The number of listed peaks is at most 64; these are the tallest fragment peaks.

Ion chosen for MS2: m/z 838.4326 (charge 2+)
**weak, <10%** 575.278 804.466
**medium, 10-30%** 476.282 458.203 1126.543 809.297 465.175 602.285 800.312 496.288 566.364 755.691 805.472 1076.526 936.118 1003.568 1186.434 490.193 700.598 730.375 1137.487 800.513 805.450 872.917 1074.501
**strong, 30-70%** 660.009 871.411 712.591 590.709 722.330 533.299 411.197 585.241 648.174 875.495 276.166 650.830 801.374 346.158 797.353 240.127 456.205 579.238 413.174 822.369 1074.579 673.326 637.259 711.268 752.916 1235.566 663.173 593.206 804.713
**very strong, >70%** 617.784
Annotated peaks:
y(2)	276.166
b(5)-NH3	456.205
y(4)	476.282
y(5)	533.299
b(6)-NH3	585.241
b(6)	602.285
y(13)-NH3++	650.830
b(7)	673.326
b(8)	801.374
y(8)	804.466
y(9)	875.495
y(10)	1003.568
y(11)	1074.579
b(12)-NH3	1126.543
Likeliest peptide: ISASNEAQAGTIGSITR, fairly high, 90%
Modified residues: none
Calculated mass: 1674.8537 Da
Precursor error: -1.8 ppm
Bond coverage: 7 of 16
Species: Caulobacter vibrioides
Observed mass: 1674.851 Da
Order taken from the database: I1-E6, G10-I12, S14-I15, T16-R17

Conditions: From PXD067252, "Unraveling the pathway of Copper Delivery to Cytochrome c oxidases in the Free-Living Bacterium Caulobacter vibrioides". Organism: Caulobacter vibrioides NA1000. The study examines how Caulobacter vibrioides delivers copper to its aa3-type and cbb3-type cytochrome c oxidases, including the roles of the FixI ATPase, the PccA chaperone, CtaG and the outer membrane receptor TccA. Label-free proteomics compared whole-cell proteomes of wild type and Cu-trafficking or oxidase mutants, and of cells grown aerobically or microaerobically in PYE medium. Experimental condition: strain: NA1000; material: whole cells. Digestion enzyme: trypsin. Measured on timsTOF Pro.